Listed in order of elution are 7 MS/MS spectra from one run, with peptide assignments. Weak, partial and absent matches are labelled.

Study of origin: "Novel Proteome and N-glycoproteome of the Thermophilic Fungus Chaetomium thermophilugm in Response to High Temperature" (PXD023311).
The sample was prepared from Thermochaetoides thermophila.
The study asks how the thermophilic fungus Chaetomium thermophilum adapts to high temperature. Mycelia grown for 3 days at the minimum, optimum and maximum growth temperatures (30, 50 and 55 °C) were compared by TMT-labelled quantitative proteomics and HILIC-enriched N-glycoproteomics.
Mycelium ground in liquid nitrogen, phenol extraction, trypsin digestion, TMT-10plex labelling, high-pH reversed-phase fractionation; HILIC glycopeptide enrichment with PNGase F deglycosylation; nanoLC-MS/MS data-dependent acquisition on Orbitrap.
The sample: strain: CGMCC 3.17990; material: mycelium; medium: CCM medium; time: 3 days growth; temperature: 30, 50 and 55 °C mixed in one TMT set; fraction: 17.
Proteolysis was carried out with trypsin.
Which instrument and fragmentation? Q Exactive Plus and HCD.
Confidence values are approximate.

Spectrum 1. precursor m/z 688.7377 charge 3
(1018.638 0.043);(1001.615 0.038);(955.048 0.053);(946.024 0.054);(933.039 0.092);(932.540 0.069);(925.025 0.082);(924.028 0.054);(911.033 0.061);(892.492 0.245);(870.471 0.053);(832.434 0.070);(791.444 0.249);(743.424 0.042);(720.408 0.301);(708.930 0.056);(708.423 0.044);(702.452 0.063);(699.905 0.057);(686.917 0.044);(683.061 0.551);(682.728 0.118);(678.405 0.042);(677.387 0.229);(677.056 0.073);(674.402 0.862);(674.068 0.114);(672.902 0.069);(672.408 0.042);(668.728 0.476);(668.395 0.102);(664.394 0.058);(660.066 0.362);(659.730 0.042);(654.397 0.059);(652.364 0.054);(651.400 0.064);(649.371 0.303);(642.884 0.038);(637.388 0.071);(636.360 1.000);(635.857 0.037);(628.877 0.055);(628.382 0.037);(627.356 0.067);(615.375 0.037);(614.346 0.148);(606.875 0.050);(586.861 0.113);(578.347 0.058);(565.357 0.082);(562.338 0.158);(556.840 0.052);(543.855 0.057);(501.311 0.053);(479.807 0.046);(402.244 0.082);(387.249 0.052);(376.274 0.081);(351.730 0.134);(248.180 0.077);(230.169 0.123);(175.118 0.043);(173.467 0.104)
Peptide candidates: unidentified
Precursor neutral mass: 2063.191 Da

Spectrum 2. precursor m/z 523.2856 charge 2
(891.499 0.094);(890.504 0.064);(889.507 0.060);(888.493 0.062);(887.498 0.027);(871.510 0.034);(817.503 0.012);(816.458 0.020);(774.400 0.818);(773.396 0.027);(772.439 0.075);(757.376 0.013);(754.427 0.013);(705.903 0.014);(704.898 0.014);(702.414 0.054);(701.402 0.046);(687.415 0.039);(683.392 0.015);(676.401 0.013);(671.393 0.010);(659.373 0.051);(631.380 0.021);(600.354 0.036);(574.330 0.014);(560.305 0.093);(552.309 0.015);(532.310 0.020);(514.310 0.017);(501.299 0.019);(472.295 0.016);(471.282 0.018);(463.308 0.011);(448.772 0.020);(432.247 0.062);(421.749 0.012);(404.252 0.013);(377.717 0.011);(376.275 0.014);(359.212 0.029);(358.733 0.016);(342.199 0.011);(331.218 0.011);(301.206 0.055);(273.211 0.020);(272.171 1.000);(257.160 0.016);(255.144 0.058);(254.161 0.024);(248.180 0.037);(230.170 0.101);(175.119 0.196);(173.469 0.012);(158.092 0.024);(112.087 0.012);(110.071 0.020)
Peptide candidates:
1) (tmt)-AMQVDPR (80%)
Precursor neutral mass: 1044.557 Da
Fragment assignments:
mz,ion
175.119,y1
272.171,y2
301.206,b1
432.247,b2
560.305,b3
659.373,b4
774.400,b5
158.092,y1-17
254.161,y2-18
255.144,y2-17
757.376,b5-17
273.211,a1
404.252,a2
532.310,a3
631.380,a4
112.087,imm. R-17
230.170,intact tag

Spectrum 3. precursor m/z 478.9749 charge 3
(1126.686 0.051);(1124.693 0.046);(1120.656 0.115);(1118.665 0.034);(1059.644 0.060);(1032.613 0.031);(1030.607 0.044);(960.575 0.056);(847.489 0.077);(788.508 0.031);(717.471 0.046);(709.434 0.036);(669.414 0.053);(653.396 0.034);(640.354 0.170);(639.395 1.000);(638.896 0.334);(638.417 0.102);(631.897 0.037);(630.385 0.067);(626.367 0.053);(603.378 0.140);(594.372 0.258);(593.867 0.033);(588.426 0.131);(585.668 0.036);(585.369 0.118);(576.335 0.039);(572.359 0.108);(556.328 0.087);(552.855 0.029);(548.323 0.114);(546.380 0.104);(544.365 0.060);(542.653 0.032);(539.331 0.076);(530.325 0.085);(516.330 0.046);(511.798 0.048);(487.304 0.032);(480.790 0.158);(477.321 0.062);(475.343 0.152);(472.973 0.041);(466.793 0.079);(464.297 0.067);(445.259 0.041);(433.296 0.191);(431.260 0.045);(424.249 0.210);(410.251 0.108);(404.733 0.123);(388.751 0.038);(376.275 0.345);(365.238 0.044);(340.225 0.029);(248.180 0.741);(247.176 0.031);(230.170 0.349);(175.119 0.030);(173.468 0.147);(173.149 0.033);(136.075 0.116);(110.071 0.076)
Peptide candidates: unassigned
Precursor neutral mass: 1433.903 Da

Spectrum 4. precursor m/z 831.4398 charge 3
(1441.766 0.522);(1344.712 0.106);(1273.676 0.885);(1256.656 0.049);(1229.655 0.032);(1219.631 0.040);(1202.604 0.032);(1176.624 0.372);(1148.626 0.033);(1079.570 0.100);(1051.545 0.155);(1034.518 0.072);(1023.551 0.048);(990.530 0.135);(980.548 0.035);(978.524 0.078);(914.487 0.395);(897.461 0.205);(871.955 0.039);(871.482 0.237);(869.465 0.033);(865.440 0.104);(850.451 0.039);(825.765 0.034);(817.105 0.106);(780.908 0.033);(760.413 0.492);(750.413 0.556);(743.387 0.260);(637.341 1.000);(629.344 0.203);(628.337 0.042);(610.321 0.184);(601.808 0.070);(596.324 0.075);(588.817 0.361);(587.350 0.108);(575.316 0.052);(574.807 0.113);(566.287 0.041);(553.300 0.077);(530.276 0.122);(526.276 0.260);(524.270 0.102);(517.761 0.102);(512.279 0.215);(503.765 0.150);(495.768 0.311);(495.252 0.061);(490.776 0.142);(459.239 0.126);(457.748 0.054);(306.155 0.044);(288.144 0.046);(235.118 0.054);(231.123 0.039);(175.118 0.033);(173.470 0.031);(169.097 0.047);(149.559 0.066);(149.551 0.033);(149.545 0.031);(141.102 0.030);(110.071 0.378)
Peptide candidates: no peptide assigned
Precursor neutral mass: 2491.298 Da

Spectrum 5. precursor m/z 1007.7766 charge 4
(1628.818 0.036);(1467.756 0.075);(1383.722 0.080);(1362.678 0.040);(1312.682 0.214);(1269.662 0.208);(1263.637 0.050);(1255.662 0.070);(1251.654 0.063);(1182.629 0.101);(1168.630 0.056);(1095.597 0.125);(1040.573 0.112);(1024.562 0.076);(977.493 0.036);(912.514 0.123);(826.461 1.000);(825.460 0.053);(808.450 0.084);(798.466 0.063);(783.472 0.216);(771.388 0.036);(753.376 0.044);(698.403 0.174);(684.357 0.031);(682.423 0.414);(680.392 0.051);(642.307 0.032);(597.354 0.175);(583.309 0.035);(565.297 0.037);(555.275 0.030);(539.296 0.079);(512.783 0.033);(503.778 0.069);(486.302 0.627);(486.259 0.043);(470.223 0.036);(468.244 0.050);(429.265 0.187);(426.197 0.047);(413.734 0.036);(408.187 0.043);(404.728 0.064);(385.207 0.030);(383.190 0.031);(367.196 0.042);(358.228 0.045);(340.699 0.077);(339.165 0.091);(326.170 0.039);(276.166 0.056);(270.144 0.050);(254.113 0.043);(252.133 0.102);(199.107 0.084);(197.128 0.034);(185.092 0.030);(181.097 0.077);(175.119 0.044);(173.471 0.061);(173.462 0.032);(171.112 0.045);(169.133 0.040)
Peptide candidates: unknown
Precursor neutral mass: 4027.077 Da

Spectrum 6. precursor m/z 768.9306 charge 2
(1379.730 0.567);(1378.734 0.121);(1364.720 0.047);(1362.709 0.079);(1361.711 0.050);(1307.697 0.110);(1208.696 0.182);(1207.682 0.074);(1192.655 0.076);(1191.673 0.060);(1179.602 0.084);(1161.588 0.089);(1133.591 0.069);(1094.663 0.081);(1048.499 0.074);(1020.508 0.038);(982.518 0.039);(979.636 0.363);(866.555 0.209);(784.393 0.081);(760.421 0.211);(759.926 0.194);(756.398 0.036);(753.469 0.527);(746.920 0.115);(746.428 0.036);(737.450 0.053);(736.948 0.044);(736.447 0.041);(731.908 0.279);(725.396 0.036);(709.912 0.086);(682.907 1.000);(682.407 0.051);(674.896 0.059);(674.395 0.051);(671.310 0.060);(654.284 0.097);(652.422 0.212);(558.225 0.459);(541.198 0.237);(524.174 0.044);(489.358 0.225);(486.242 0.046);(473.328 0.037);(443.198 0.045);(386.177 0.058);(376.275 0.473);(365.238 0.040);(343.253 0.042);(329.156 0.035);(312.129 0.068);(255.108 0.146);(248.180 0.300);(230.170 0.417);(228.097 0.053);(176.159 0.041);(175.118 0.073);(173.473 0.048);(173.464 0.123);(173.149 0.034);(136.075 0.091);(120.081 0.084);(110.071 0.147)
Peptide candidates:
1) (tmt)-M(ox)FYPTYLK(tmt) (30%)
Precursor neutral mass: 1535.847 Da
Fragment assignments:
mz,ion
376.275,y1
489.358,y2
652.422,y3
753.469,y4
784.393,b4
1048.499,b6
1161.588,b7
736.447,y4-17
756.398,a4
1020.508,a6
1133.591,a7
759.926,precursor-18^2+
760.421,precursor-17^2+
120.081,imm. F
136.075,imm. Y
230.170,intact tag

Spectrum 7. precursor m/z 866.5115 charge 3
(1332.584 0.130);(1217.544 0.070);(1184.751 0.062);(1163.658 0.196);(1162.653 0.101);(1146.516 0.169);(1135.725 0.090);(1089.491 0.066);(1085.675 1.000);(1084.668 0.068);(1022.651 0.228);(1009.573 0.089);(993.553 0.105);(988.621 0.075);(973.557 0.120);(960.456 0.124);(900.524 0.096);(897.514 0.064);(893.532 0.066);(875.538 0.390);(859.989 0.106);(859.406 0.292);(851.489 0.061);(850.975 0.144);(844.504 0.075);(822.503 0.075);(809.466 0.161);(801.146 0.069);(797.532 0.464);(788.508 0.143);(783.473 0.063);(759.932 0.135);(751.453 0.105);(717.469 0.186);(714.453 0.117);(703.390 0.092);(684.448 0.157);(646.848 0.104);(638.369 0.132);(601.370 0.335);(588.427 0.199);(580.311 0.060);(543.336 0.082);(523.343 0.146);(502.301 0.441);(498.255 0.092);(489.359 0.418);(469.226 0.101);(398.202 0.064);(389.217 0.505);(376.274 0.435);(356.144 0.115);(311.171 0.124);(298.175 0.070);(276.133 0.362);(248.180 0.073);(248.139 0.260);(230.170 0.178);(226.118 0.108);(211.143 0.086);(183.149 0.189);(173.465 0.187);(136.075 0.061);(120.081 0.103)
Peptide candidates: no reliable match
Precursor neutral mass: 2596.513 Da